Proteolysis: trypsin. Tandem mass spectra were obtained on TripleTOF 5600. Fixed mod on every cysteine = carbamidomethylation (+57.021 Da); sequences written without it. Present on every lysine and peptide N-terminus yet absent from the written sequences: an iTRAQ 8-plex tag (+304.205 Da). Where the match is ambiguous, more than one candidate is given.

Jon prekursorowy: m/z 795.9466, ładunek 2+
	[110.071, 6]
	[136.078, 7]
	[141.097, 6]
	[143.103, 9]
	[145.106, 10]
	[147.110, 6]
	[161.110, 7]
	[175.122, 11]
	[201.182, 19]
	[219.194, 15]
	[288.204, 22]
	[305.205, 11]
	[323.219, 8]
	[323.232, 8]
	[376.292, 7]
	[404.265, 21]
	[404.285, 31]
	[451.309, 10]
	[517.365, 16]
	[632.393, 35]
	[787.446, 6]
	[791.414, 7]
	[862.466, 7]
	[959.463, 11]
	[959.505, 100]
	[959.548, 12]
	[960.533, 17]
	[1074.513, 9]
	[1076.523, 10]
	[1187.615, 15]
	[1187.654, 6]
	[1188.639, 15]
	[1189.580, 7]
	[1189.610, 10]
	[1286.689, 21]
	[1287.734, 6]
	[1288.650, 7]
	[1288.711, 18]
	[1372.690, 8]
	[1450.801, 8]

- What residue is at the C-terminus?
  R, that is, arginine.

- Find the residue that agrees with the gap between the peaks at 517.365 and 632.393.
  Observed 115.028, residue mass 115.027, matched to aspartate (D).

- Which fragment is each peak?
  y1 +R at 175.122, y7 at 791.414, y8 +A at 862.466, y9 +P at 959.505, y10 +D at 1074.513, y11 +L at 1187.615, b1 +V at 404.285, b2 +L at 517.365, b3 +D at 632.393, b10 at 1288.711, a1 at 376.292, parent-NH3++ at 787.446

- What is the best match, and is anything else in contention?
    VLDPAFQGVGQR, probability 0.99

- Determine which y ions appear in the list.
  y1, y7, y8, y9, y10 and y11.

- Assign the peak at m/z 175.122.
  You are looking at y1 at m/z 175.122, which corresponds to the last residue (R), charge 1+.

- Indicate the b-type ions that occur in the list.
  b1, b2, b3 and b10.

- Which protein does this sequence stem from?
  HP domain-containing protein (Ahy_A03g015563, A0A445E0T2), residues 7 to 18; number of other genes with the same peptide: 1.